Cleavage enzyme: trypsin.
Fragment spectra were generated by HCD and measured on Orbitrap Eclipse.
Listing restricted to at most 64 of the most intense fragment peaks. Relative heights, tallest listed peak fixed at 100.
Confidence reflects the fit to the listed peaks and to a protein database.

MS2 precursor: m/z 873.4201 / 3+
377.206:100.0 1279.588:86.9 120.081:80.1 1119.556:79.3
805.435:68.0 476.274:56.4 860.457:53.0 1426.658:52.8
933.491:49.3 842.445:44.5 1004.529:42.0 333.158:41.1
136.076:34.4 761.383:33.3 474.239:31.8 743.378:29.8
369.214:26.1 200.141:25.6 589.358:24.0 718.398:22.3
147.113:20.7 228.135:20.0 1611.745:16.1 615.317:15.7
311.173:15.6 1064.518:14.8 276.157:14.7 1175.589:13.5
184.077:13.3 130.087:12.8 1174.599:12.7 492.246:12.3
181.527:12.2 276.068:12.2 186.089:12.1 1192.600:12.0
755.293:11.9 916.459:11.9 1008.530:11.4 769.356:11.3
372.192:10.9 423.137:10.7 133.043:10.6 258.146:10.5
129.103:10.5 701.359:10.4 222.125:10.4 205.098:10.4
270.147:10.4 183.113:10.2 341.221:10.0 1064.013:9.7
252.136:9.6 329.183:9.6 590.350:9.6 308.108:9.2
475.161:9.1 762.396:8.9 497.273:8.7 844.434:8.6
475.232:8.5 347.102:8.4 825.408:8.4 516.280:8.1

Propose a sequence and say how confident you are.
QVTYPTAVFGQFC(+57.02)DAQSEIVTEK [secure, 99%]

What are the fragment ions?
{"120.081": "Imm-F", "129.103": "y1-H2O", "130.087": "y1-NH3", "133.043": "Imm-C(cam)", "136.076": "Imm-Y", "147.113": "y1", "186.089": "internal GQ", "200.141": "a2", "205.098": "internal FG", "228.135": "b2", "252.136": "internal PTA-H2O", "258.146": "y2-H2O", "270.147": "internal PTA", "276.068": "internal C(+57.02)D", "276.157": "y2", "308.108": "internal FC(+57.02)", "311.173": "b3-H2O", "329.183": "b3", "333.158": "internal FGQ", "347.102": "internal C(+57.02)DA", "369.214": "internal PTAV", "377.206": "y3", "423.137": "internal FC(+57.02)D", "474.239": "b4-H2O", "475.161": "internal C(+57.02)DAQ", "476.274": "y4", "492.246": "b4", "516.280": "internal PTAVF", "589.358": "y5", "718.398": "y6", "743.378": "b7-H2O", "761.383": "b7", "769.356": "y13-NH3(2+)", "805.435": "y7", "842.445": "b8-H2O", "860.457": "b8", "916.459": "y8-NH3", "933.491": "y8", "1004.529": "y9", "1064.013": "y19(2+)", "1064.518": "y19(2+)+i", "1119.556": "y10", "1174.599": "b11-H2O", "1175.589": "b11-NH3", "1192.600": "b11", "1279.588": "y11", "1426.658": "y12", "1611.745": "y14"}

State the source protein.
E2F4_5 (LSAA_10201, A0A7R8D2X8), residues 729 to 751 (shared; other genes: 1).

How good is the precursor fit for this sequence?
Taking 873.4196 as the calculated m/z, the error equals +0.6 ppm.

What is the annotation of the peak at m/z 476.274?
The signal at m/z 476.274 corresponds to y4, namely the last 4 residues (VTEK), charge 1+.